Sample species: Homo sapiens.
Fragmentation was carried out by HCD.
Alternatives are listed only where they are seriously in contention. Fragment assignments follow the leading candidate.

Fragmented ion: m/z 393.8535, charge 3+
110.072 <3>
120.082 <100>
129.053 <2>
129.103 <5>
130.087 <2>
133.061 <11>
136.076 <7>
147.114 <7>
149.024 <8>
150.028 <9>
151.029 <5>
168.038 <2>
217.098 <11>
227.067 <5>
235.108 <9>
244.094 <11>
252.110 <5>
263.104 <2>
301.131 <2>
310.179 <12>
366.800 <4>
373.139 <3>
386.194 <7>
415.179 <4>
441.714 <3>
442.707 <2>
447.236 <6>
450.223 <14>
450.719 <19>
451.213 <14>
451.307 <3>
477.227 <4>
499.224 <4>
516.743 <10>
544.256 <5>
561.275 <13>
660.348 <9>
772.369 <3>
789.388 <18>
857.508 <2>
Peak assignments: 147.11 (y1) | 310.18 (y2) | 447.24 (y3) | 561.28 (y4) | 660.35 (y5) | 789.39 (y6) | 516.74 (y8++) | 263.10 (b2) | 129.10 (y1-H2O) | 130.09 (y1-NH3) | 544.26 (y4-NH3) | 772.37 (y6-NH3) | 386.19 (y6-H2O++) | 450.22 (y7-H2O++) | 450.72 (y7-NH3++) | 235.11 (a2) | 244.09 (int(DQ)) | 252.11 (int(NH)) | 301.13 (int(HY)) | 373.14 (int(DQE)) | 110.07 (imm H) | 120.08 (imm F) | 136.08 (imm Y)
Proposed peptides: {"FDQEVNHYK": "99%"}
Elemental formula: C53H74N14O17; Calculated monoisotopic mass: 1178.5356 Da; Mass error: +2.6 ppm; Bonds covered: 8 of 8; Protein: Ethanolamine-phosphate cytidylyltransferase (PCYT2, Q99447); Precursor neutral mass: 1178.539 Da; Residues whose order the peaks leave open: none